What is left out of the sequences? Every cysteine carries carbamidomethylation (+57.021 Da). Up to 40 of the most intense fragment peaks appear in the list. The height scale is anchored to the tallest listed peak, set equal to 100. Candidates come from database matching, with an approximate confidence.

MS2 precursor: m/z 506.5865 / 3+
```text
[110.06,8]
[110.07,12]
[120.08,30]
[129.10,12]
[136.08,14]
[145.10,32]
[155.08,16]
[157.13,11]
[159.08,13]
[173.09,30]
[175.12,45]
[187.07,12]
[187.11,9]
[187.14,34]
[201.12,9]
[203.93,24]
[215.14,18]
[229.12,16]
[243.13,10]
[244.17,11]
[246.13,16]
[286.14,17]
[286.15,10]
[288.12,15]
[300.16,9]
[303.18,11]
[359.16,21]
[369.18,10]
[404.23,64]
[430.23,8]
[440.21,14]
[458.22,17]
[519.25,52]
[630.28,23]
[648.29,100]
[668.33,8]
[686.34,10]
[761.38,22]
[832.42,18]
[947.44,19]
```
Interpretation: ATADVIDALEDTQR - 99%
Monoisotopic mass: 1516.7369 Da | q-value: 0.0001 | Observed mass: 1516.738 Da
Annotation: 145.10: a2 | 155.08: b2-H2O | 159.08: int. AD-CO | 173.09: b2 | 175.12: y1 | 187.07: int. AD | 201.12: int. ID-CO | 215.14: int. LE-CO | 229.12: int. ID | 243.13: int. LE | 286.14: int. ADV | 286.15: y2-NH3 | 288.12: int. TAD | 300.16: int. IDA | 303.18: y2 | 359.16: b4 | 404.23: y3 | 430.23: a5 | 440.21: b5-H2O | 458.22: b5 | 519.25: y4 | 630.28: y5-H2O | 648.29: y5 | 668.33: b7-H2O | 686.34: b7 | 761.38: y6 | 832.42: y7 | 947.44: y8

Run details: The digestion used trypsin. MS used: Q Exactive.